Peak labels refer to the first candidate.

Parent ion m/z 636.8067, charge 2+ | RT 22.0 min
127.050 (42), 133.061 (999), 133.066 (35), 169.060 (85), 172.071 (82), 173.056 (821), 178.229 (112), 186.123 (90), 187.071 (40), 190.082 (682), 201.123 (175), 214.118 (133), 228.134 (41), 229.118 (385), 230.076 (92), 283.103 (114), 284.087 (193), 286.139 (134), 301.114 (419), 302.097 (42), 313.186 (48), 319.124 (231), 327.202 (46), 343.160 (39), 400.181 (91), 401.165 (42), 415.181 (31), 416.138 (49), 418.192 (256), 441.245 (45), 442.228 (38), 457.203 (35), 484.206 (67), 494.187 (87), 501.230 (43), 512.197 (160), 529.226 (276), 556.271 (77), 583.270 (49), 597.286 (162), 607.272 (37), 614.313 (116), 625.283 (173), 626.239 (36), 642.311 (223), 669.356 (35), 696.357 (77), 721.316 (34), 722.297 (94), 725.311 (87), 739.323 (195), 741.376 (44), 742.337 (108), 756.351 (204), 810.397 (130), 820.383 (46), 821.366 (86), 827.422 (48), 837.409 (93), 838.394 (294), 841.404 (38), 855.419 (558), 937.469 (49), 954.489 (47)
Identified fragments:
y1	133.06
y2	190.08
y3	319.12
y4	418.19
b4	415.18
b5	529.23
b6	642.31
b7	756.35
b8	855.42
b9	954.49
y2-H2O	172.07
y2-NH3	173.06
y3-H2O	301.11
y3-NH3	302.10
y4-H2O	400.18
y4-NH3	401.17
y8-NH3	841.40
b5-NH3	512.20
b6-NH3	625.28
b7-NH3	739.32
b8-H2O	837.41
b8-NH3	838.39
b9-NH3	937.47
a5	501.23
a6	614.31
a8	827.42
GE-H2O internal	169.06
NV-CO internal	186.12
GE internal	187.07
VE-CO internal	201.12
NV internal	214.12
NI internal	228.13
VE internal	229.12
DN internal	230.08
VEG internal	286.14
NVV internal	313.19
INV internal	327.20
DNI internal	343.16
GEDN internal	416.14
NINV internal	441.25
NVVE internal	442.23
DNIN internal	457.20
Rank 1: LGEDNINVVEGN (high)
Mods: none; Elemental formula: C52H85N15O22; Theoretical neutral mass: 1271.5994 Da; Precursor mass error: -0.4 ppm; Explained intensity: 81%; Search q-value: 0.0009; From protein: Serine protease 1 (PRSS1, P00760); Protein's organism: Bos taurus; Neutral mass: 1271.599 Da; Termini: one end was not made by the enzyme; Residues whose order the peaks leave open: L1-D4

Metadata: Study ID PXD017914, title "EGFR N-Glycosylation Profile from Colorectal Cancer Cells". Sample from Homo sapiens. The sample: material: EGFR immunoprecipitate from colorectal cancer cells (in-gel digest); extract: EGFR immunoprecipitation, ~170 kDa gel band. The protease here was trypsin. Peptides were fragmented with HCD and the spectra were recorded on Orbitrap Fusion.